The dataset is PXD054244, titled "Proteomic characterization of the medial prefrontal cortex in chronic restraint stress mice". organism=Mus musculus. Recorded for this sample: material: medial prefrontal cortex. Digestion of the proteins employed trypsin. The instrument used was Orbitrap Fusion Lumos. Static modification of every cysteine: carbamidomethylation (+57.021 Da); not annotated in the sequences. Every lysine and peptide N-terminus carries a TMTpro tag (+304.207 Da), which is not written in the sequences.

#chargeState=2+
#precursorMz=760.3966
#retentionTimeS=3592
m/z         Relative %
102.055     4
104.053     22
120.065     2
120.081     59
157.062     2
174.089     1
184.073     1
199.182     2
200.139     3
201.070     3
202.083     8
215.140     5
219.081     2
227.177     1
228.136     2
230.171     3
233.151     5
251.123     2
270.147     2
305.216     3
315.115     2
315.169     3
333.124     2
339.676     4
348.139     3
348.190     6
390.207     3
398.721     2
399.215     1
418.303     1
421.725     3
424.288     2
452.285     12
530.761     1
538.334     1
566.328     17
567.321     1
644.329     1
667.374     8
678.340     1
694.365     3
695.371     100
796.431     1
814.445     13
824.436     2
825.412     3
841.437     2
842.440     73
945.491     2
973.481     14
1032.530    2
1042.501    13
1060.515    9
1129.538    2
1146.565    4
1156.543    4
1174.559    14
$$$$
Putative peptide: FNEFMSNILT
Confidence in the match: 99%
Other contenders: none found
Formula: C63[13C]7H107N13[15N]2O20S | Calculated mass: 1518.7713 Da | Intensity explained: 89% | Protein match: Phosphatidylinositol 5-phosphate 4-kinase type-2 beta (Pip4k2b, Q80XI4) | Residues the ladder does not order: none
What each peak is: {"120.065": "y1", "233.151": "y2", "452.285": "b1", "566.328": "b2", "695.371": "b3", "842.440": "b4", "973.481": "b5", "1060.515": "b6", "1174.559": "b7", "102.055": "y1-H2O", "215.140": "y2-H2O", "824.436": "b4-H2O", "1042.501": "b6-H2O", "1156.543": "b7-H2O", "424.288": "a1", "538.334": "a2", "667.374": "a3", "814.445": "a4", "945.491": "a5", "1146.565": "a7", "174.089": "int SN-CO", "184.073": "int SN-H2O", "199.182": "int IL-CO", "200.139": "int NI-CO", "201.070": "int MS-H2O", "202.083": "int SN", "219.081": "int MS", "227.177": "int IL", "228.136": "int NI", "315.115": "int MSN-H2O", "315.169": "int SNI", "333.124": "int MSN", "104.053": "imm M", "120.081": "imm F", "305.216": "intact tag"}